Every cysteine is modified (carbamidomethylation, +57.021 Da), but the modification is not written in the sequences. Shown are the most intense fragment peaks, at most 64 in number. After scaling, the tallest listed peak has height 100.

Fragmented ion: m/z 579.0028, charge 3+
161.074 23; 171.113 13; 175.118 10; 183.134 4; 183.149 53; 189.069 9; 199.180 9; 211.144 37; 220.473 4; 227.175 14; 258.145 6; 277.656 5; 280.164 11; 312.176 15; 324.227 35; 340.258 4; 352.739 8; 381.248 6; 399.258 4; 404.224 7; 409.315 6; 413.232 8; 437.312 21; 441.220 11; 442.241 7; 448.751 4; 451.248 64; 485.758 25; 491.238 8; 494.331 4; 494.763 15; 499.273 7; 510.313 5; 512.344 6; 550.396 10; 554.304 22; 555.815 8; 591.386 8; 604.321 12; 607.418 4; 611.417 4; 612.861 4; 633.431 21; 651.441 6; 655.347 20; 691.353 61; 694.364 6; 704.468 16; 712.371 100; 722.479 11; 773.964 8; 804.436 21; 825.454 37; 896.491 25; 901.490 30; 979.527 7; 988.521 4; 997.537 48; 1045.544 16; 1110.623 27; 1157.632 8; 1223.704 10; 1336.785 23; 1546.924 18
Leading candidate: GMPILLLTALGTIEHR, probability 0.99
Modifications: none; Bond coverage: 13 of 15; Observed mass: 1733.987 Da; Residues the ladder does not order: G1-M2, P3-I4
Ions assigned:
y(6)+	712.371
PI-CO internal	183.149
y(9)+	997.537
y(7)+	825.454
PI internal	211.144
PIL internal	324.227
y(10)+	1110.623
y(8)+	896.491
a(2)+	161.074
y(12)+	1336.785
y(4)+	554.304
PILL internal	437.312
y(5)+	655.347
y(14)+	1546.924
y(2)+	312.176
IL internal	227.175
LG internal	171.113
y(3)+	441.220
y(1)+	175.118
y(11)+	1223.704
PILLL internal	550.396
b(2)+	189.069
IL-CO internal	199.180
y(10)++	555.815
y(7)++	413.232
y(14)++	773.964
y(9)-H2O+	979.527
y(7)-H2O++	404.224
y(9)++	499.273
y(6)-H2O+	694.364
PILLLT internal	651.441
y(4)++	277.656
LLTA internal	399.258
y(8)++	448.751
ILL internal	340.258

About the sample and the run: Proteins were cut into peptides with trypsin. Acquisition instrument: Q Exactive Plus.